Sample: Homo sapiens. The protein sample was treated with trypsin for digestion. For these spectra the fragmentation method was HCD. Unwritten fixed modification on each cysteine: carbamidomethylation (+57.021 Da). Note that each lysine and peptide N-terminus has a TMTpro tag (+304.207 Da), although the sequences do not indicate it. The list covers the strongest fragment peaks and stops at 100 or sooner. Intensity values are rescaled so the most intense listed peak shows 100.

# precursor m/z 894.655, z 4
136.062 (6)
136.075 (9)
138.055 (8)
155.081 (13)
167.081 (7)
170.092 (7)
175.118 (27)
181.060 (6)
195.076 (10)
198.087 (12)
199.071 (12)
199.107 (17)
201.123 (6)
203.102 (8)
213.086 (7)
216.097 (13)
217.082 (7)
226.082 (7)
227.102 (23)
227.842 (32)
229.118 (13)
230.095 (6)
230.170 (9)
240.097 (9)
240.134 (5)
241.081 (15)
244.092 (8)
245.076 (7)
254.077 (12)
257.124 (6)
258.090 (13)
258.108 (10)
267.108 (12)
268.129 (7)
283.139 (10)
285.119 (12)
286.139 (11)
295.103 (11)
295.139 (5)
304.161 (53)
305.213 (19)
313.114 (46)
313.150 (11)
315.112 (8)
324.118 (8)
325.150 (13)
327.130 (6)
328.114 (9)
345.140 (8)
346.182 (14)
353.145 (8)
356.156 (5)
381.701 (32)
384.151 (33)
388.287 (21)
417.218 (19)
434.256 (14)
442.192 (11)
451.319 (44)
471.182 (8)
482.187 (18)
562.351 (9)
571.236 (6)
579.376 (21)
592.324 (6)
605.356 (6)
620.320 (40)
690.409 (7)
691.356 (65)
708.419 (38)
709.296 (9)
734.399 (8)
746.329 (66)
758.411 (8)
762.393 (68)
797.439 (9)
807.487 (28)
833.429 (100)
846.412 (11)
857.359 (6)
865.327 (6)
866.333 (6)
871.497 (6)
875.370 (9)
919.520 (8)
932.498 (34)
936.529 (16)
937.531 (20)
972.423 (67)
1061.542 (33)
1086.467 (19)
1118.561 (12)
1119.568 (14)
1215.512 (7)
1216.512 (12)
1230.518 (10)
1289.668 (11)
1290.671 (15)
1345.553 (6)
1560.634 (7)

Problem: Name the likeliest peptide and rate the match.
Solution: EGEAAAVEGPCPSQESLSQEENPEPTEDER
How sure: 99%
Other candidates: none found

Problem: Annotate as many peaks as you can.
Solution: y1 175.118 | internal GEA-18 240.097 | internal GEA 258.108 | internal VEG-18 268.129 | internal VEG 286.139 | internal PSQ-18 295.139 | y2 304.161 | cleaved tag 305.213 | internal PSQ 313.150 | internal GPC 315.112 | internal SQE-18 327.130 | internal SQE 345.140 | b1 434.256 | internal PSQE 442.192 | a3 592.324 | b3 620.320 | b4 691.356 | a5 734.399 | y6 746.329 | b5 762.393 | b6 833.429 | y7-18 857.359 | y7 875.370 | b7 932.498 | y8 972.423 | b8 1061.542 | y9 1086.467 | b9 1118.561 | b9 isotope 1119.568 | y10 1215.512